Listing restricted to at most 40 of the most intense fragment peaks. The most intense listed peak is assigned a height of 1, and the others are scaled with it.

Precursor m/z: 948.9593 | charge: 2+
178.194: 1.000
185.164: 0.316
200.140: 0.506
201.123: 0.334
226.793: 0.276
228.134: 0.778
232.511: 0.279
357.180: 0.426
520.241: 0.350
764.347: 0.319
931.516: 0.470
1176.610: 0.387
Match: NLEYLNLSWC(cam)DQITK
Probability correct: 90%
Monoisotopic mass: 1895.9087 Da
Matched intensity: 50%
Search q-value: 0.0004
From protein: F-box/LRR-repeat protein 2 (FBXL2, Q9UKC9)
Location: 157-171
Precursor neutral mass: 1895.904 Da
Explained peaks:
- 764.347: y6
- 228.134: b2
- 357.180: b3
- 520.241: b4
- 200.140: a2
- 201.123: int LS

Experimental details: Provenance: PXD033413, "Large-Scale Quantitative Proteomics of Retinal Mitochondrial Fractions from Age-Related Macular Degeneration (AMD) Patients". Biological source: Homo sapiens. Conditions of this sample: material: retinal pigment epithelium, organelle-enriched fraction; clinical group: early AMD (Minnesota Grading System stage 2). Proteolysis: trypsin. Source instrument: Orbitrap Fusion Lumos.